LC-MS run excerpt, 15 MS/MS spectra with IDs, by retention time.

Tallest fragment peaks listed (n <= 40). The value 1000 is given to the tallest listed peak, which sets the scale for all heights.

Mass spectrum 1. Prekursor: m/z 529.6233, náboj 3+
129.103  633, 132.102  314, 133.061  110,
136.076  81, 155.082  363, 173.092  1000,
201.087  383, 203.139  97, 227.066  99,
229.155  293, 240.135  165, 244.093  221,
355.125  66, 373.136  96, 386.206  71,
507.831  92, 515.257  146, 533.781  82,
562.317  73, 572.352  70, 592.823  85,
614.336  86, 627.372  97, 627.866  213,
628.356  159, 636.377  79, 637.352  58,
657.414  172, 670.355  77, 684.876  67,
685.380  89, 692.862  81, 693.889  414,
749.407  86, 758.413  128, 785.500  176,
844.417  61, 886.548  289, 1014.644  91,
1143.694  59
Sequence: AEDQEKTKQRVAAL 0.99
Error: +3.6 ppm | Intensity explained: 60% | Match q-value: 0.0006 | Protein's organism: Nitrospira moscoviensis | Measured neutral mass: 1585.848 Da
Fragment assignments: 132.102 (y1) | 173.092 (a2) | 201.087 (b2) | 203.139 (y2) | 244.093 (internal DQ) | 355.125 (internal EDQ-H2O) | 373.136 (internal EDQ) | 386.206 (internal QEK) | 507.831 (y9^2) | 572.352 (y10^2) | 627.372 (y11-H2O^2) | 627.866 (y11-NH3^2) | 636.377 (y11^2) | 685.380 (y12-NH3^2) | 692.862 (b12^2) | 693.889 (y12^2) | 749.407 (y13-H2O^2) | 758.413 (y13^2) | 785.500 (y7) | 886.548 (y8) | 1014.644 (y9) | 1143.694 (y10)

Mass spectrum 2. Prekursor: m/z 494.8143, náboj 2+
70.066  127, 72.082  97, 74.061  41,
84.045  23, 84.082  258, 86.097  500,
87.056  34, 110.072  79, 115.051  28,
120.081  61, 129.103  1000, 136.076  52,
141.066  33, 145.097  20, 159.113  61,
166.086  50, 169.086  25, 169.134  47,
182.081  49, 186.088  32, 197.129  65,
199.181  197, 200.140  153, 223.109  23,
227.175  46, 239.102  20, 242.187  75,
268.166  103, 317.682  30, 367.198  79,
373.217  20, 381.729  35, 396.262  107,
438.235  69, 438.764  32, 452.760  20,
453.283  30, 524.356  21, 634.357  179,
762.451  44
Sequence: ILKPVAKGY 0.99
Error: +2.4 ppm | Intensity explained: 51% | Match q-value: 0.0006 | Protein's organism: Nitrospira moscoviensis | Measured neutral mass: 987.614 Da
Fragment assignments: 70.066 (P immonium) | 72.082 (V immonium) | 84.082 (K-NH3 immonium) | 86.097 (L/I immonium) | 136.076 (Y immonium) | 182.081 (y1) | 199.181 (a2) | 227.175 (b2) | 239.102 (y2) | 268.166 (internal PVA) | 317.682 (y6^2) | 367.198 (y3) | 373.217 (y7-NH3^2) | 381.729 (y7^2) | 396.262 (internal KPVA) | 438.235 (y4) | 453.283 (internal PVAKG) | 634.357 (y6) | 762.451 (y7)

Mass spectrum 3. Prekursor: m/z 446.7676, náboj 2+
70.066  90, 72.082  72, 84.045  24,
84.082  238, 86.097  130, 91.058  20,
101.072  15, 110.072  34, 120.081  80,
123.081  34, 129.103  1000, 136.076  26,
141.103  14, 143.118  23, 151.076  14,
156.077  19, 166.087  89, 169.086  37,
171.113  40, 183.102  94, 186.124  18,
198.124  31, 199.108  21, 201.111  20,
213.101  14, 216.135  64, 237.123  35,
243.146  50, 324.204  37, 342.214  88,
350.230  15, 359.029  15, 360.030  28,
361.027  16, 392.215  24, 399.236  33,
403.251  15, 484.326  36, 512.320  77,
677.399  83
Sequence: SKGGKVGLF 0.90
Error: +3.2 ppm | Intensity explained: 34% | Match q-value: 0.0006 | Protein's organism: Nitrospira moscoviensis | Measured neutral mass: 891.521 Da
Fragment assignments: 72.082 (V immonium) | 84.082 (K-NH3 immonium) | 86.097 (L/I immonium) | 120.081 (F immonium) | 166.087 (y1) | 198.124 (b2-H2O) | 199.108 (b2-NH3) | 216.135 (b2) | 243.146 (internal KGG) | 342.214 (internal GGKV) | 403.251 (y8^2) | 677.399 (y7)

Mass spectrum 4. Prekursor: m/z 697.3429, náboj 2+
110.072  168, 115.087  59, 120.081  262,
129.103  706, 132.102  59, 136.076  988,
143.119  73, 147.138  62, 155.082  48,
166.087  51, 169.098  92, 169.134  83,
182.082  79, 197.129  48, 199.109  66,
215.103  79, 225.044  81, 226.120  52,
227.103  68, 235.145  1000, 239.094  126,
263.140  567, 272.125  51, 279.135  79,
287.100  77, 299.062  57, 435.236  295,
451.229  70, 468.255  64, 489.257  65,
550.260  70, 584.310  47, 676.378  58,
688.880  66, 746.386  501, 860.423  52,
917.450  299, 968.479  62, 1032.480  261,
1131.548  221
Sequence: VYVDGNPVDRPY 0.99
Error: +2.8 ppm | Intensity explained: 67% | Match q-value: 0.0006 | Measured neutral mass: 1392.671 Da
Fragment assignments: 136.076 (Y immonium) | 169.134 (internal PV-CO) | 182.082 (y1) | 197.129 (internal PV) | 215.103 (internal VD) | 235.145 (a2) | 263.140 (b2) | 272.125 (internal VDG) | 279.135 (y2) | 287.100 (internal DGN) | 435.236 (y3) | 468.255 (internal PVDR) | 550.260 (y4) | 746.386 (y6) | 860.423 (y7) | 917.450 (y8) | 1032.480 (y9) | 1131.548 (y10)

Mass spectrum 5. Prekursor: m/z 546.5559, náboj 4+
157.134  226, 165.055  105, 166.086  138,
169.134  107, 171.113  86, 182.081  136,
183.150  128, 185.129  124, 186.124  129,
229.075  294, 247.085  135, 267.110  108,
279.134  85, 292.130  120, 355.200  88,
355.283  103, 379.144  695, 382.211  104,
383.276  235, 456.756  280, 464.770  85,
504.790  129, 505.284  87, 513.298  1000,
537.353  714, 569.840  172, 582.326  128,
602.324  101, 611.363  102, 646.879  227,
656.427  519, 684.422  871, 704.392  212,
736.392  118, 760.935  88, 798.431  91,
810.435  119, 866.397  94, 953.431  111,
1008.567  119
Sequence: QTGIKAIDAM[+15.9949]IPIGRGQREL 0.90
Error: +2.4 ppm | Intensity explained: 28% | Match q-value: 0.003 | Protein's organism: Nitrospira moscoviensis | Measured neutral mass: 2182.194 Da
Fragment assignments: 382.211 (b4-H2O) | 464.770 (y8^2) | 504.790 (y9-NH3^2) | 513.298 (y9^2) | 569.840 (y10^2) | 582.326 (b6-NH3) | 602.324 (y5) | 704.392 (b14-H2O^2) | 736.392 (y13^2) | 798.431 (y7-NH3) | 810.435 (b8-NH3) | 1008.567 (y9-NH3)
Apparently also in the isolation window: RLIPGFIAVEHSGGAGKADQY [z=4] - 182.081 (y1) | 383.276 (b3) | 537.353 (b5) | 684.422 (b6) | 866.397 (y9) | 953.431 (y10)

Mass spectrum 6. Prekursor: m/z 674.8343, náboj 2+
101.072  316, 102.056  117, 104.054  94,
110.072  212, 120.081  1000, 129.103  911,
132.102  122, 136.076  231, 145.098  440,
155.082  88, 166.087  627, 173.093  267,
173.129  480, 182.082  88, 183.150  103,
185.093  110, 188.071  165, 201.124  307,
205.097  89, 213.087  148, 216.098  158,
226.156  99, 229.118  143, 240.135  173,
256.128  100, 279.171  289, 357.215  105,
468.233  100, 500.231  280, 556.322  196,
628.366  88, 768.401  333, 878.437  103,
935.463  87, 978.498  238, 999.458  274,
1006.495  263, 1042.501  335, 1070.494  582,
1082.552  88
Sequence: M[+15.9949]PLRPESDGALF 0.90
Error: +3.5 ppm | Intensity explained: 41% | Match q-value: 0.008 | Protein's organism: Nitrospira moscoviensis | Measured neutral mass: 1347.654 Da
Fragment assignments: 102.056 (E immonium) | 104.054 (M immonium) | 120.081 (F immonium) | 166.087 (y1) | 279.171 (y2) | 500.231 (b9^2) | 878.437 (b8-CH4SO) | 935.463 (b9-CH4SO) | 999.458 (b9) | 1006.495 (b10-CH4SO) | 1042.501 (a10) | 1070.494 (b10)

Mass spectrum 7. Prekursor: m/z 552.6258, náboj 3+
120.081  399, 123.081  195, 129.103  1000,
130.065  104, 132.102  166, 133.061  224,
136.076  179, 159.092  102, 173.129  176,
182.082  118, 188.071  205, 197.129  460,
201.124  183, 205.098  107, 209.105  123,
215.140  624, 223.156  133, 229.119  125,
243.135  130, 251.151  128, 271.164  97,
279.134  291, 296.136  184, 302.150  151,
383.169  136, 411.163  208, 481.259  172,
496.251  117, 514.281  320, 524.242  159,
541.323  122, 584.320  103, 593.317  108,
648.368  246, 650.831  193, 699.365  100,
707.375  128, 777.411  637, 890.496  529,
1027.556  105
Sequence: ELLDSAHIEATRSTL 0.99
Error: +1.8 ppm | Intensity explained: 40% | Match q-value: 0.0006 | Protein's organism: Nitrospira moscoviensis | Measured neutral mass: 1654.856 Da
Fragment assignments: 132.102 (y1) | 215.140 (a2) | 243.135 (b2) | 296.136 (internal SAH) | 411.163 (internal DSAH) | 514.281 (y9^2) | 593.317 (y11^2) | 648.368 (y6) | 650.831 (y12^2) | 707.375 (y13^2) | 777.411 (y7) | 890.496 (y8) | 1027.556 (y9)

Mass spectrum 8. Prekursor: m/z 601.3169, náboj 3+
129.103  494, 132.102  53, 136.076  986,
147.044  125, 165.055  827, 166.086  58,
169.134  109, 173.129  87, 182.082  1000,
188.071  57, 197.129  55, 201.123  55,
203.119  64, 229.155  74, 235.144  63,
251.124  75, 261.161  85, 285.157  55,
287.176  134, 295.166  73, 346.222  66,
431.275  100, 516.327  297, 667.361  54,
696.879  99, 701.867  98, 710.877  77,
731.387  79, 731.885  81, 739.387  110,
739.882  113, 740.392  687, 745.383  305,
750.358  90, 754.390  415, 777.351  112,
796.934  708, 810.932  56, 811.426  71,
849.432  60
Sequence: FMRSVEVIRGASSSLY 0.90
Error: +5.3 ppm | Intensity explained: 42% | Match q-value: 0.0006 | Protein's organism: Nitrospira moscoviensis | Measured neutral mass: 1800.929 Da
Fragment assignments: 136.076 (Y immonium) | 173.129 (internal SL-CO) | 182.082 (y1) | 201.123 (internal SL) | 251.124 (a2) | 295.166 (y2) | 667.361 (b12^2) | 701.867 (b13-H2O^2) | 710.877 (b13^2) | 745.383 (b14-H2O^2) | 750.358 (b6) | 754.390 (b14^2) | 810.932 (b15^2) | 849.432 (b7)

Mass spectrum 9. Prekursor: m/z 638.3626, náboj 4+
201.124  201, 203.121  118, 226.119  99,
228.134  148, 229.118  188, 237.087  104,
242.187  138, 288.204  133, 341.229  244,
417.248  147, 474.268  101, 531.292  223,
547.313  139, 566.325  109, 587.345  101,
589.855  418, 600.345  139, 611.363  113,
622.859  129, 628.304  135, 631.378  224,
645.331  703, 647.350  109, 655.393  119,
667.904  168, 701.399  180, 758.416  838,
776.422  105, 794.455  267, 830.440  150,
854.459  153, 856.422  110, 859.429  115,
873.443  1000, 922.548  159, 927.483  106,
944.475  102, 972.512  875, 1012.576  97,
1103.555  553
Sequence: IKALRPQIDKGNIMVDLNNERL 0.90
Error: +4.0 ppm | Intensity explained: 65% | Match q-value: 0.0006 | Protein's organism: Nitrospira moscoviensis | Measured neutral mass: 2549.421 Da
Fragment assignments: 201.124 (internal ID-CO) | 226.119 (internal PQ) | 228.134 (internal NI) | 229.118 (internal ID) | 242.187 (b2) | 288.204 (y2) | 341.229 (internal ALR) | 417.248 (y3) | 531.292 (y4) | 628.304 (y5-NH3) | 645.331 (y5) | 667.904 (b12^2) | 758.416 (y6) | 856.422 (y7-NH3) | 873.443 (y7) | 927.483 (y16-H2O^2) | 972.512 (y8) | 1103.555 (y9)

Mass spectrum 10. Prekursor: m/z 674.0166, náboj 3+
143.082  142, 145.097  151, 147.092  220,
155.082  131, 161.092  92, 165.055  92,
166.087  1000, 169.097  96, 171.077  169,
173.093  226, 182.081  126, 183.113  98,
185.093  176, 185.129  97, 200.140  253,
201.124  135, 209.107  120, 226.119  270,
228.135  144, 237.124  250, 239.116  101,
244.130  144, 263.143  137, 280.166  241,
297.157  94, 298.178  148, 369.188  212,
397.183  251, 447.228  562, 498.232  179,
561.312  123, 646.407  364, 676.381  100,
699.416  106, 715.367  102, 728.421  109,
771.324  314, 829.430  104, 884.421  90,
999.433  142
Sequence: STAHTSADIDKTIKAAATAF 0.90
Error: +0.3 ppm | Intensity explained: 41% | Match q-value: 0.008 | Protein's organism: Nitrospira moscoviensis | Measured neutral mass: 2019.028 Da
Fragment assignments: 161.092 (a2) | 166.087 (y1) | 171.077 (b2-H2O) | 226.119 (internal AAT-H2O) | 237.124 (y2) | 244.130 (internal AAT) | 369.188 (a4) | 397.183 (b4) | 498.232 (b5) | 771.324 (b8) | 884.421 (b9) | 999.433 (b10)

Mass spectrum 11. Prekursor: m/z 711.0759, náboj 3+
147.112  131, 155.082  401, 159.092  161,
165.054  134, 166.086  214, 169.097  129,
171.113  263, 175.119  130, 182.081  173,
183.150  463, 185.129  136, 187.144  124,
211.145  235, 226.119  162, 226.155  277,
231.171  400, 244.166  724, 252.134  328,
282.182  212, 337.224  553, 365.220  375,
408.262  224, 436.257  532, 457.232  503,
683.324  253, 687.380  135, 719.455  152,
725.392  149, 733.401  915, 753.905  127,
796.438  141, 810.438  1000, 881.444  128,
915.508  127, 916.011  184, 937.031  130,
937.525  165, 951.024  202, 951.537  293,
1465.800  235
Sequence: RWNPEKEKVQGIPGPLAVL 0.90
Error: +5.1 ppm | Intensity explained: 48% | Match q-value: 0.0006 | Protein's organism: Nitrospira moscoviensis | Measured neutral mass: 2130.206 Da
Fragment assignments: 159.092 (W immonium) | 231.171 (y2) | 252.134 (internal PGP) | 282.182 (internal PLA) | 365.220 (internal IPGP) | 436.257 (internal PGPLA) | 457.232 (b3) | 683.324 (b5) | 733.401 (b12^2) | 810.438 (b14^2) | 915.508 (b16^2) | 916.011 (b16^2 isotope) | 951.024 (b17^2) | 1465.800 (b12)

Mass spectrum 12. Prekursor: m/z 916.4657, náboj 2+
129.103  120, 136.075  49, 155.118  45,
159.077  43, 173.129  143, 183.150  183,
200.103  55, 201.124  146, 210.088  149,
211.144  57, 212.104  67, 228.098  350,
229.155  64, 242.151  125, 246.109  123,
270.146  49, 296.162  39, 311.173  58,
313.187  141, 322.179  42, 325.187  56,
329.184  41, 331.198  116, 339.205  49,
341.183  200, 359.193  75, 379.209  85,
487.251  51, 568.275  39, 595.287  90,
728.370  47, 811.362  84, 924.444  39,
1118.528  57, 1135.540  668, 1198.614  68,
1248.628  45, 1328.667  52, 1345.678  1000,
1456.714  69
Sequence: ASSLQPIPNLSESEGRF 0.99
Error: +3.1 ppm | Intensity explained: 81% | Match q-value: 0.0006 | Protein's organism: Nitrospira moscoviensis | Measured neutral mass: 1830.917 Da
Fragment assignments: 159.077 (b2) | 173.129 (internal SL-CO) | 183.150 (internal PI-CO) | 201.124 (internal SL) | 211.144 (internal PI) | 212.104 (internal PN) | 228.098 (b3-H2O) | 242.151 (internal LQ) | 246.109 (b3) | 311.173 (internal SLQ-H2O) | 325.187 (internal IPN) | 329.184 (internal SLQ) | 331.198 (a4) | 339.205 (internal LQP) | 341.183 (b4-H2O) | 359.193 (b4) | 379.209 (y3) | 487.251 (b5) | 568.275 (y10^2) | 595.287 (y5) | 728.370 (y13-H2O^2) | 811.362 (y7) | 924.444 (y8) | 1135.540 (y10) | 1248.628 (y11) | 1345.678 (y12) | 1456.714 (y13-NH3)

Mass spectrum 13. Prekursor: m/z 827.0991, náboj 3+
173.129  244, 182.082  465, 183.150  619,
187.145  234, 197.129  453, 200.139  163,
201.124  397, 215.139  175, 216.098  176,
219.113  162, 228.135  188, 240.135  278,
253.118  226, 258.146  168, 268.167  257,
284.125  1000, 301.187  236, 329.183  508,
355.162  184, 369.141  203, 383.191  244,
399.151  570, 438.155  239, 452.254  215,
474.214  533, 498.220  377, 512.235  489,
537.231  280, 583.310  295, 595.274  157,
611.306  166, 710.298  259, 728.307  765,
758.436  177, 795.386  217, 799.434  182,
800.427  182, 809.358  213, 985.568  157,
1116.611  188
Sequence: ISGAISKTINMPADATLEDVKAAY 0.90
Error: +3.2 ppm | Intensity explained: 40% | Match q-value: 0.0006 | Protein's organism: Nitrospira moscoviensis | Measured neutral mass: 2478.275 Da
Fragment assignments: 173.129 (a2) | 182.082 (y1) | 201.124 (b2) | 216.098 (internal SGA) | 240.135 (b3-H2O) | 253.118 (y2) | 258.146 (b3) | 284.125 (internal PAD) | 301.187 (a4) | 329.183 (b4) | 355.162 (internal PADA) | 452.254 (y4) | 758.436 (b8) | 795.386 (y7) | 985.568 (b10) | 1116.611 (b11)

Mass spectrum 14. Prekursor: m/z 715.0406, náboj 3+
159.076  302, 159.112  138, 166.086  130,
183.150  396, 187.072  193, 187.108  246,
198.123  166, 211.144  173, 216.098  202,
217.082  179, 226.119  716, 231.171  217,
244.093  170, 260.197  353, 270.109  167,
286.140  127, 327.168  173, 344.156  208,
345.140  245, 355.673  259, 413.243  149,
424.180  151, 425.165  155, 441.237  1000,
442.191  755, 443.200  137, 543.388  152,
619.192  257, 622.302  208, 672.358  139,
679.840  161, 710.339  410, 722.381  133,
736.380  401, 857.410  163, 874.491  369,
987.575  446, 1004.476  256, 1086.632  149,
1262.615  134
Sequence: RFHPGDFFKEPLPQTDVL 0.90
Error: +4.7 ppm | Intensity explained: 45% | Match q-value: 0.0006 | Protein's organism: Nitrospira moscoviensis | Measured neutral mass: 2142.100 Da
Fragment assignments: 231.171 (y2) | 270.109 (internal PGD) | 327.168 (internal PQT) | 345.140 (internal QTD) | 355.673 (b6^2) | 413.243 (a3) | 441.237 (b3) | 442.191 (internal PQTD) | 622.302 (b10-H2O^2) | 672.358 (y6) | 679.840 (b11^2) | 710.339 (b6) | 736.380 (b12^2) | 857.410 (b7) | 1004.476 (b8)

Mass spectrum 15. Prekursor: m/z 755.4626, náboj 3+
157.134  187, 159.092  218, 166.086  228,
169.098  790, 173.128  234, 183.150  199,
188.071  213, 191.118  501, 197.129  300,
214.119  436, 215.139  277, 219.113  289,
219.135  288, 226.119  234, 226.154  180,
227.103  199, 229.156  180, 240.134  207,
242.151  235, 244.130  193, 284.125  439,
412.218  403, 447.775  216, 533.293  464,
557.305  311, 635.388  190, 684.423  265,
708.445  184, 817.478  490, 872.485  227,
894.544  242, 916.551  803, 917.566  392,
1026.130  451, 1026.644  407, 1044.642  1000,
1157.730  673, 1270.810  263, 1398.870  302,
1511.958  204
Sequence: AAAPADKKIQIIKVVRELTSL 0.90
Error: +1.4 ppm | Intensity explained: 46% | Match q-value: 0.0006 | Protein's organism: Nitrospira moscoviensis | Measured neutral mass: 2263.366 Da
Fragment assignments: 214.119 (b3) | 219.135 (y2) | 240.134 (internal AAP) | 284.125 (internal PAD) | 412.218 (internal PADK) | 684.423 (y18^3) | 817.478 (y7) | 916.551 (y8) | 1026.130 (y18^2) | 1044.642 (y9) | 1157.730 (y10) | 1270.810 (y11) | 1398.870 (y12) | 1511.958 (y13)

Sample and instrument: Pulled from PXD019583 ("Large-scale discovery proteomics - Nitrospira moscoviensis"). The origin of the sample is Nitrospira moscoviensis. Sample conditions: strain: M-1; genome: NZ_CP011801.1; material: cells; medium: NOB mineral salts medium with nitrite; setting: membrane bioreactor, steady state; extract: membrane protein fraction (DDM solubilised). The peptides result from digestion with chymotrypsin. Run on Q Exactive.